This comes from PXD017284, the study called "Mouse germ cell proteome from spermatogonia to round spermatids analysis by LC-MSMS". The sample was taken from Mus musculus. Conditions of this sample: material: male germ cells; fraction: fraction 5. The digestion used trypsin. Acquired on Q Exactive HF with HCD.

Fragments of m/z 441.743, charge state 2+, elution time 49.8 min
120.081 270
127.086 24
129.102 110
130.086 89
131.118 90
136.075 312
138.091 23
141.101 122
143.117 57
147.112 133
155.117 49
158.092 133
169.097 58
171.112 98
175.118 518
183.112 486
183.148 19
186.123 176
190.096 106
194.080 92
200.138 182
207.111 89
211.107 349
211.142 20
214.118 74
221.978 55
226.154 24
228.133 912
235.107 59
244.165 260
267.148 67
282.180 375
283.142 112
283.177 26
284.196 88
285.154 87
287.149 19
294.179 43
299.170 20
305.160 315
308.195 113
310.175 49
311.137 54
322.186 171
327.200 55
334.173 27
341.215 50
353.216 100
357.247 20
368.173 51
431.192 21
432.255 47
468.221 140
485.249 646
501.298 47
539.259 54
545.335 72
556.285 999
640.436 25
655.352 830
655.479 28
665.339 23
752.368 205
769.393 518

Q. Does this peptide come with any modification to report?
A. No, there is none to report.

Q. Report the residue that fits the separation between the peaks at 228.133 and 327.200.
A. The match is valine (V): gap 99.067, residue mass 99.068.

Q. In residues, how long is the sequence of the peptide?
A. The peptide is 7 residues long.

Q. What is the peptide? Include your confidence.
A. {"LNVAYFR": "very high, 99%"}

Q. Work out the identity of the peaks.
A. imm(F) = 120.081, imm(Y) = 136.075, int VA-CO = 143.117, y(1)-NH3 = 158.092, int VA = 171.112, y(1) = 175.118, int NV-CO = 186.123, a(2) = 200.138, int AY-CO = 207.111, b(2)-NH3 = 211.107, int NV = 214.118, b(2) = 228.133, int AY = 235.107, int YF-CO = 283.142, int NVA = 285.154, y(2)-NH3 = 305.160, b(3)-NH3 = 310.175, int YF = 311.137, y(2) = 322.186, b(3) = 327.200, int VAY = 334.173, y(3)-NH3 = 468.221, y(3) = 485.249, y(4)-NH3 = 539.259, y(4) = 556.285, y(5) = 655.352, y(6)-NH3 = 752.368, y(6) = 769.393

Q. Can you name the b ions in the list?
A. b2 and b3.